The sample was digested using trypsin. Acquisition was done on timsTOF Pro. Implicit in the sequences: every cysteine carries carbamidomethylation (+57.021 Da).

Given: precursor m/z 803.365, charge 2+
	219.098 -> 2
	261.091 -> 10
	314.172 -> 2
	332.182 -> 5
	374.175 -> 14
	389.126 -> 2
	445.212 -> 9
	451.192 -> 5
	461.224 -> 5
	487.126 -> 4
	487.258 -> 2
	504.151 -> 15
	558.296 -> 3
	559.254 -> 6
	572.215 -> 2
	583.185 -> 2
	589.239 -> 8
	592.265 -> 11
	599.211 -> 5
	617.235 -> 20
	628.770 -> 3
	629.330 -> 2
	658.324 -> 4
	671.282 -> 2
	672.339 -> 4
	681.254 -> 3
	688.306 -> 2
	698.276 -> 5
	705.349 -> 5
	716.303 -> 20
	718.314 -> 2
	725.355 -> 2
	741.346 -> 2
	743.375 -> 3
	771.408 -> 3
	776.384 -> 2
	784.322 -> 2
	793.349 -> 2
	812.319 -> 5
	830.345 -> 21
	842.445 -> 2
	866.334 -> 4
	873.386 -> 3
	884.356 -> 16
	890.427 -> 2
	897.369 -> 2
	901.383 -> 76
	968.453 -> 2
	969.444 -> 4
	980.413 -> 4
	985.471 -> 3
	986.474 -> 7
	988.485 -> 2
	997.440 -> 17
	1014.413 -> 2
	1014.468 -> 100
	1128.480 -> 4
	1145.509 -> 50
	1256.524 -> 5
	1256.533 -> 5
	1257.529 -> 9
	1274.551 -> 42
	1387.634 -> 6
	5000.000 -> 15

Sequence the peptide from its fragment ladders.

From precursor m/z 803.365 and charge 2+, the neutral mass comes to 1604.715 Da.

The y ladder begins at 19.018 (water plus a proton) and is read from the C-terminus:
y2 219.098: +200.080 = a mass that would fit A + E
y3 332.182: +113.084 = L/I
y4 461.224: +129.042 = E
y5 592.265: +131.041 = M
y6 705.349: +113.084 = L/I
y7 776.384: +71.035 = A
y8 890.427: +114.043 = N
Last y ion to MH+: 715.30 = an unresolved gap

b ions read from the N-terminal end; the starting point is a proton (1.007):
b? 389.126: +388.119 = an unresolved gap
b? 504.151: +115.025 = D
b? 617.235: +113.084 = L/I
b? 716.303: +99.068 = V
b? 830.345: +114.042 = N
b? 901.383: +71.038 = A
b? 1014.468: +113.085 = L/I
b? 1145.509: +131.041 = M
b? 1274.551: +129.042 = E
b? 1387.634: +113.083 = L/I
MH+ - H2O - last b ion: 200.08 = a mass that would fit A + E

What the steps support is [388.119 Da]DLVNALMEL[200.080 Da]; they leave the rest open. Read L as L or I.

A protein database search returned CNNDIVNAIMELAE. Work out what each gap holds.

388.119 Da is C[+57.0215]NN, whose residues add up to 388.117.
200.080 Da is AE, whose residues add up to 200.080.
Whole peptide: calculated 1604.717 Da, measured 1604.715.

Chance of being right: 99%
What each peak is: 219.098 [y2], 261.091 [int(ME)], 314.172 [y3-H2O], 332.182 [y3], 374.175 [int(IME)], 389.126 [b3], 445.212 [int(AIME)], 461.224 [y4], 487.126 [b4-NH3], 487.258 [int(IMEL)], 504.151 [b4], 589.239 [a5], 592.265 [y5], 617.235 [b5], 688.306 [a6], 705.349 [y6], 716.303 [b6], 776.384 [y7], 830.345 [b7], 873.386 [a8], 884.356 [b8-NH3], 890.427 [y8], 901.383 [b8], 986.474 [a9], 997.440 [b9-NH3], 1014.468 [b9], 1128.480 [b10-NH3], 1145.509 [b10], 1256.533 [b11-H2O], 1257.529 [b11-NH3], 1274.551 [b11], 1387.634 [b12]